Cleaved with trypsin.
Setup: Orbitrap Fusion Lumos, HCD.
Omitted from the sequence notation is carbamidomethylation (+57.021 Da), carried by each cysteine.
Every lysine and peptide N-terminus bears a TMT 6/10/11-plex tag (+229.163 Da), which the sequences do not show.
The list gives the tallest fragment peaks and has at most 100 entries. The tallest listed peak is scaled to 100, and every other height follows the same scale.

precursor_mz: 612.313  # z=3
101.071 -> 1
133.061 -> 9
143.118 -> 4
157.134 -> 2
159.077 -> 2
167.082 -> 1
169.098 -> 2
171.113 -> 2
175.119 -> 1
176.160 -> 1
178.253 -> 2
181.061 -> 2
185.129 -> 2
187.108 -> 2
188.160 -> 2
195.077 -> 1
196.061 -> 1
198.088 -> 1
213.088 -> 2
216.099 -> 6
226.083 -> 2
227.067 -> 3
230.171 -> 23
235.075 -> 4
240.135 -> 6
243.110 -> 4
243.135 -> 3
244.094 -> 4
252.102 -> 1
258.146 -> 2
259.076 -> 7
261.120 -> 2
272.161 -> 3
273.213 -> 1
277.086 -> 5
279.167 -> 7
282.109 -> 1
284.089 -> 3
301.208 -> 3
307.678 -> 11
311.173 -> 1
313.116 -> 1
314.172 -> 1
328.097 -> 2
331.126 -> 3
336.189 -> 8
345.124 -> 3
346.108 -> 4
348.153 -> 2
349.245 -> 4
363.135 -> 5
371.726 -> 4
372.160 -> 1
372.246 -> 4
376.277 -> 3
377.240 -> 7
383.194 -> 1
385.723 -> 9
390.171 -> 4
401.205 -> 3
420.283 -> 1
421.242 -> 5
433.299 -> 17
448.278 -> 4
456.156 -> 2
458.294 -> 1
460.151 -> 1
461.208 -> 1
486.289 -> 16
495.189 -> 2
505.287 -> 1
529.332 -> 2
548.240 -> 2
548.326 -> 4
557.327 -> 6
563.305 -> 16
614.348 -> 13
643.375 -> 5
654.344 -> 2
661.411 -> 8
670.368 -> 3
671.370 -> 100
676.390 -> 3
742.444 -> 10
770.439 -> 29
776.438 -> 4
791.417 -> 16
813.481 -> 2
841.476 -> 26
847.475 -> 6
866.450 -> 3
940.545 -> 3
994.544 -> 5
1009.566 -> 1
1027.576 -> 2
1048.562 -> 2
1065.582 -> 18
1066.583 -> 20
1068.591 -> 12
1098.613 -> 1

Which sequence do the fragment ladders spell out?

The 3+ precursor at m/z 612.313 corresponds to a neutral mass of 1833.917 Da.

For the y series, read from the C-terminus and start from water plus a proton (19.018):
y1 133.061: +114.043 = N
y2 261.120: +128.059 = Q
y3 348.153: +87.033 = S
y4 495.189: +147.036 = M(+15.99)
End of the y ladder to MH+: 1339.74 = a stretch of undetermined residues

b ladder, read from the N-terminal end, beginning with a proton (1.007):
b1 301.208: +300.201 = A with the terminal +229.16
b2 372.246: +71.038 = A
b3 486.289: +114.043 = N
b4 557.327: +71.038 = A
b5 614.348: +57.021 = G
b6 671.370: +57.022 = G
b7 770.439: +99.069 = V
b8 841.476: +71.037 = A
b9 940.545: +99.069 = V
b10 1027.576: +87.031 = S
b11 1098.613: +71.037 = A

The complement of y 495.189 lies 242.13 from b 1098.613: a gap consistent with E + L/I

These singly charged ions give only part of the sequence: AANAGGVAVSA[gap 242.13]M[Oxidation]SQN.

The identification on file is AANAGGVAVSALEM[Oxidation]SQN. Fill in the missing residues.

LE weighs 242.127, for the gap of 242.13.
The peptide's calculated mass is 1833.909 Da.

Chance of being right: 0.99
Peak assignments:
b6+	671.370
b7+	770.439
b8+	841.476
intact tag	230.171
b3+	486.289
b5+	614.348
a7+	742.444
y1+	133.061
b4+	557.327
int AVS-H2O	240.135
a6+	643.375
int M[Oxidation]SQ	363.135
b2+	372.246
y2-H2O+	243.110
y2-NH3+	244.094
int LEM[Oxidation]	390.171
b1+	301.208
y3-NH3+	331.126
b9+	940.545
int SAL	272.161
int M[Oxidation]SQ-H2O	345.124
int SALE	401.205
a4+	529.332
int AVS	258.146
b10+	1027.576
y2+	261.120
b6-NH3+	654.344
y4+	495.189
a8+	813.481
y3+	348.153
b10-H2O+	1009.566
int ALE	314.172
imm(Q)	101.071
b11+	1098.613
int LEM[Oxidation]-H2O	372.160
a1+	273.213
a3+	458.294
int ALEM[Oxidation]	461.208